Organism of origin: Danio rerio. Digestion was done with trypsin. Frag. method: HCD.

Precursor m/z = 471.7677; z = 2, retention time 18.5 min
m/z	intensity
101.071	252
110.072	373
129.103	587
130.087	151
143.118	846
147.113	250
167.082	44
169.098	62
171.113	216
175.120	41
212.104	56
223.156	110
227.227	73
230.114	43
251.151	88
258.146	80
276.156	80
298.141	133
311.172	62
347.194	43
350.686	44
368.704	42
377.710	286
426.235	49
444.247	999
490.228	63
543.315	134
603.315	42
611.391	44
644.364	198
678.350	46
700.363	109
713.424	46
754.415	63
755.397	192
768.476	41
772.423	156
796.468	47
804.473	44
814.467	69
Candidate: AVQTVPAEK - near certain
Error: +2.8 ppm
Explained intensity: 77%
Bond coverage: 7 of 8
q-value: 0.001
Precursor neutral mass: 941.521 Da
Termini: one end was not made by the enzyme
Marked peaks:
immonium Q 101.071
y1-H2O 129.103
y1-NH3 130.087
a2 143.118
y1 147.113
internal-PA 169.098
b2 171.113
internal-QT-H2O 212.104
internal-QT 230.114
y2-H2O 258.146
y2 276.156
internal-PAE 298.141
y3 347.194
y7-H2O++ 377.710
y4-H2O 426.235
y4 444.247
y5 543.315
y6 644.364
y7-H2O 754.415
y7-NH3 755.397
y7 772.423